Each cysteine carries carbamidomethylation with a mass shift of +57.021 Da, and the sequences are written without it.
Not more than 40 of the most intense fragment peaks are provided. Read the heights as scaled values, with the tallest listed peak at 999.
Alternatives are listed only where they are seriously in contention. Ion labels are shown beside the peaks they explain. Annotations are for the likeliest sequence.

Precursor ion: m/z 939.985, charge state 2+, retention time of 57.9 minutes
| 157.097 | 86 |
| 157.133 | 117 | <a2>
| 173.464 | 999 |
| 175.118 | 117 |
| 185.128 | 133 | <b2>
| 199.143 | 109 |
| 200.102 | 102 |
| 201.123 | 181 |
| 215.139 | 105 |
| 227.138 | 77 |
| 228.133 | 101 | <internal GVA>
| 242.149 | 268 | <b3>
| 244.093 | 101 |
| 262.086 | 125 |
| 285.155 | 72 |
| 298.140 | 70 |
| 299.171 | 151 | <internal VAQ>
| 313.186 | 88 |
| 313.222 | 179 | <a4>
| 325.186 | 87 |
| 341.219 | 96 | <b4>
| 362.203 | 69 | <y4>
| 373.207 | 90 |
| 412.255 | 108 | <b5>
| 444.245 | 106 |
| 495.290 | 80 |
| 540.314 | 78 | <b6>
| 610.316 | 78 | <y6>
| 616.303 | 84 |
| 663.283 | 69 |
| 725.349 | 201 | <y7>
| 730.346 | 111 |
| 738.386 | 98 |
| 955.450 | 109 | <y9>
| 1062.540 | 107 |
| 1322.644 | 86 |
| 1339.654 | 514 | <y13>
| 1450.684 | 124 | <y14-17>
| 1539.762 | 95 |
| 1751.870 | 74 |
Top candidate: AIGVAQPTSVMVDTFGTGK
Confidence in the match: 99%
Other possibilities: none close
PTMs: none | Calculated monoisotopic mass: 1877.9557 Da | Matched intensity: 41% | Measured neutral mass: 1877.955 Da | Order taken from the database: A1-I2, P7-V10, M11-V12, T14-F15, G16-K19

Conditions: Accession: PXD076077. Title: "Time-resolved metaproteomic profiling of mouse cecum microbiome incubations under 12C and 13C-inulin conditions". Protease: trypsin. Which instrument and fragmentation? Orbitrap Fusion and HCD.